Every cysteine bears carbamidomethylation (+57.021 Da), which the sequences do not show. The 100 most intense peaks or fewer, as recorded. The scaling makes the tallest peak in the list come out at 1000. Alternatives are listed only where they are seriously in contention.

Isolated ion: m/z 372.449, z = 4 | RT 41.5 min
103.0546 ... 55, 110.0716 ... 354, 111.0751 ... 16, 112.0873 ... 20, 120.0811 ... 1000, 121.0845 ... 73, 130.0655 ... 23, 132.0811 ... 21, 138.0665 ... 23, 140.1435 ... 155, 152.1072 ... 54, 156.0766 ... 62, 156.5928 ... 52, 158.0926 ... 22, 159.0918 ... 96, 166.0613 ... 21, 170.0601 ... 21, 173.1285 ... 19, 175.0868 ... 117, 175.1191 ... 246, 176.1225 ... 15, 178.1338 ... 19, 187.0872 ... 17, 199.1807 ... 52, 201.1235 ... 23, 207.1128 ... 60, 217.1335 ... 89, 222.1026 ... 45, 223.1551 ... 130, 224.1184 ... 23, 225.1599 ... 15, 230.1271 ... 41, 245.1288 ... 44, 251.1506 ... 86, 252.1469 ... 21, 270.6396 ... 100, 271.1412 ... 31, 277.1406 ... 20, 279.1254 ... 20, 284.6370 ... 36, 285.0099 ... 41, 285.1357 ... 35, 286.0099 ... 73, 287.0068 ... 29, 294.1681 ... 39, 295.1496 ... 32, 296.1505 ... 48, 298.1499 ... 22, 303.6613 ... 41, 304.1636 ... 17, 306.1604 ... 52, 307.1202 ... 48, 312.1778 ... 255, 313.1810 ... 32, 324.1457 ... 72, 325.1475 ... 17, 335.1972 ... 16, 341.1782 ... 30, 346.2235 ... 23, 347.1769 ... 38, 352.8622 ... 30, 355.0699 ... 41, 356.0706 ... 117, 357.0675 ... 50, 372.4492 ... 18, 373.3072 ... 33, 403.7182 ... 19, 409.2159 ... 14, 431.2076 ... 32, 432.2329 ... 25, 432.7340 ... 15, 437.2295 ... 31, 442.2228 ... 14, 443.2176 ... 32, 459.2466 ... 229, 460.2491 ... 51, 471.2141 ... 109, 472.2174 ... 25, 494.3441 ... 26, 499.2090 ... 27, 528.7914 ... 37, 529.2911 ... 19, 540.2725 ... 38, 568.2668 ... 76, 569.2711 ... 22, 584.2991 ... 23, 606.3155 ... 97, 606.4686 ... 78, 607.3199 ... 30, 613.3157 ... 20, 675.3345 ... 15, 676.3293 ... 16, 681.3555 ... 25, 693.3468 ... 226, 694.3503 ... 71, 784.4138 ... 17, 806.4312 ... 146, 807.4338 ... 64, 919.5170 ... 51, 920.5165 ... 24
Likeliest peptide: PFWHILSFFHR
Conf.: 99%
Theoretical neutral mass: 1485.7670 Da | Intensity explained: 73% | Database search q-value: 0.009 | Source protein: Beta-1,6-galactofuranosyltransferase WbbI (wbbI, P37749) | Location: 75-85 | Neutral mass: 1485.767 Da | Order not fixed by the main ion series: P1-F2
Fragment ions: 110.07: Imm-H | 111.08: Imm-H 13C | 112.09: Imm-R-NH3 | 120.08: Imm-F | 121.08: Imm-F 13C | 156.59: y2(2+) | 158.09: y1-NH3 | 159.09: Imm-W | 173.13: int. LS-CO | 175.12: y1 | 176.12: y1 13C | 201.12: int. LS | 217.13: a2 | 223.16: int. HI-CO | 230.13: y3(2+) | 245.13: b2 | 251.15: int. HI | 284.64: b4(2+) | 285.14: int. FH | 294.17: y2-H2O | 295.15: y2-NH3 | 296.15: int. WH-CO | 303.66: y4(2+) | 304.16: y4(2+) 13C | 312.18: y2 | 313.18: y2 13C | 324.15: int. WH | 325.15: int. WH 13C | 341.18: b5(2+) | 347.18: y5(2+) | 352.86: y8(3+) | 372.45: parent(4+) | 403.72: y6(2+) | 431.21: b3 | 432.23: b7-H2O(2+) | 432.73: b7-H2O(2+) 13C | 437.23: int. WHI | 442.22: y3-NH3 | 459.25: y3 | 460.25: y3 13C | 471.21: int. FWH | 472.22: int. FWH 13C | 528.79: y8(2+) | 529.29: y8(2+) 13C | 540.27: a4 | 568.27: b4 | 569.27: b4 13C | 584.30: int. FWHI | 606.32: y4 | 607.32: y4 13C | 613.32: y9-NH3(2+) | 675.33: y5-H2O | 681.36: b5 | 693.35: y5 | 694.35: y5 13C | 806.43: y6 | 807.43: y6 13C | 919.52: y7 | 920.52: y7 13C

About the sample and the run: Biological source: Escherichia coli. Experimental condition: material: whole-cell protein; genotype: wild type; extract: crotonyl-lysine peptide enrichment. The proteins were cleaved with trypsin. Peptides were fragmented with HCD and the spectra were recorded on Q Exactive.